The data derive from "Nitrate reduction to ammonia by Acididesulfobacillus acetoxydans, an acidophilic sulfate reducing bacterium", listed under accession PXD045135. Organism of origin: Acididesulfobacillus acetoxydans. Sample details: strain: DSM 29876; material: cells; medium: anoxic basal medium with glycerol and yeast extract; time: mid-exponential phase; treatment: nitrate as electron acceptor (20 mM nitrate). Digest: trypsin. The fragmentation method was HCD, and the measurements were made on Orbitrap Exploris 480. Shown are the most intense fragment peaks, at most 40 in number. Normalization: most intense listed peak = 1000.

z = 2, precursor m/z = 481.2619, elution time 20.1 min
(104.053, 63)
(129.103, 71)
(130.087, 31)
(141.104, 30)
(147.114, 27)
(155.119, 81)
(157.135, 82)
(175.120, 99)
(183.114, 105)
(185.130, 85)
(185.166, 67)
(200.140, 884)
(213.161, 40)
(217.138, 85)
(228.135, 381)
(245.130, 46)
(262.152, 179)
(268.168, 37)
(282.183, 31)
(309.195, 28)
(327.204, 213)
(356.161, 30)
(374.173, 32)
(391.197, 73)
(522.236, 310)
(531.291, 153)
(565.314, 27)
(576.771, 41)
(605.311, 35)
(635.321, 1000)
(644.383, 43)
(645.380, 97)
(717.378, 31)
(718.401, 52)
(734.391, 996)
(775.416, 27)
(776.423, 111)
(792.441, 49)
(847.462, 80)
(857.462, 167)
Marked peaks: 175.120: y1+; 262.152: y2+; 391.197: y3+; 522.236: y4+; 635.321: y5+; 734.391: y6+; 228.135: b2+; 327.204: b3+; 374.173: y3-NH3+; 309.195: b3-H2O+; 200.140: a2+; 185.166: LV-CO internal; 213.161: LV internal; 104.053: immonium M
Top candidate: NLVLMESR
ID confidence: 99%
Calculated mass: 960.5063 Da; Precursor mass error: +3.1 ppm; Share of listed intensity explained: 73%; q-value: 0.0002; Taxon: Acididesulfobacillus acetoxydans; Measured neutral mass: 960.509 Da; Order not fixed by the main ion series: N1-L2